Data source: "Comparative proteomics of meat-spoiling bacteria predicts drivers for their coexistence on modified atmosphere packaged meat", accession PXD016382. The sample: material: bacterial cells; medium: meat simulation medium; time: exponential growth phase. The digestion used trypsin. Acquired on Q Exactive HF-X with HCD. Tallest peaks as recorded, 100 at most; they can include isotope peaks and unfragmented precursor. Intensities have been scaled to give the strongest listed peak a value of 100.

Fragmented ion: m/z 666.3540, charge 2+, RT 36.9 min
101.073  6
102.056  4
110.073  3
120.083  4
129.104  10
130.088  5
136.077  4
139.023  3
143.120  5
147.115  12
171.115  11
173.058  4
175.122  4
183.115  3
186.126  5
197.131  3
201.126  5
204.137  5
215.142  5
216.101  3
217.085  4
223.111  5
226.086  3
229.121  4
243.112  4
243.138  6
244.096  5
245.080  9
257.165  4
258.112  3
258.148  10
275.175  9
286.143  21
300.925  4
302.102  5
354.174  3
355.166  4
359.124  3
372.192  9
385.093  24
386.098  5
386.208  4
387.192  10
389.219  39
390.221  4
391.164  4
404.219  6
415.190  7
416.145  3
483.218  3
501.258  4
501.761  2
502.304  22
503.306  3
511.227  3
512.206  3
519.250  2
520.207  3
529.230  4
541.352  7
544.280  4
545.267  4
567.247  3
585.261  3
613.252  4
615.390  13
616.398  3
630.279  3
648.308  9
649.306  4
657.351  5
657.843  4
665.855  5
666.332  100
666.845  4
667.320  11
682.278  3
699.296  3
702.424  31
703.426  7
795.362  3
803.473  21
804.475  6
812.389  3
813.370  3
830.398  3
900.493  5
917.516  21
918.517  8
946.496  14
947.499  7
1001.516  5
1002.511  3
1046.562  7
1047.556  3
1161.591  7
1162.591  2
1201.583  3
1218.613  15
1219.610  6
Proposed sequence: LGDENTSLINQK [99%]
Monoisotopic mass: 1330.6729 Da
Protein: LTA synthase family protein (RAK27_01145, A0AAW9K4K4)
Taxon: Carnobacterium maltaromaticum
Observed mass: 1330.693 Da
Residues the ladder does not order: none
Interpreted peaks: imm(Q) 101.073; imm(E) 102.056; y1-H2O 129.104; y1-NH3 130.088; a2 143.120; y1 147.115; b2 171.115; int. GD 173.058; int. SL-H2O 183.115; int. SL 201.126; int. NT 216.101; int. DE-CO 217.085; int. EN-H2O 226.086; int. NQ 243.112; int. EN 244.096; int. DE 245.080; y2-H2O 257.165; a3 258.148; y2 275.175; b3 286.143; int. GDE 302.102; int. DEN 359.124; y3-NH3 372.192; a4 387.192; y3 389.219; y3 isotope 390.221; b4 415.190; int. GDEN 416.145; y4 502.304; y4 isotope 503.306; b5-H2O 511.227; b5-NH3 512.206; b5 529.230; b6-NH3 613.252; y5 615.390; y5 isotope 616.398; b6 630.279; p-H2O^2+ 657.351; p-NH3^2+ 657.843; b7-H2O 699.296; y6 702.424; y6 isotope 703.426; y7 803.473; y7 isotope 804.475; b8-H2O 812.389; b8-NH3 813.370; b8 830.398; y8-NH3 900.493; y8 917.516; y8 isotope 918.517; y9 1046.562; y10 1161.591; y10 isotope 1162.591; y11-NH3 1201.583; y11 1218.613; y11 isotope 1219.610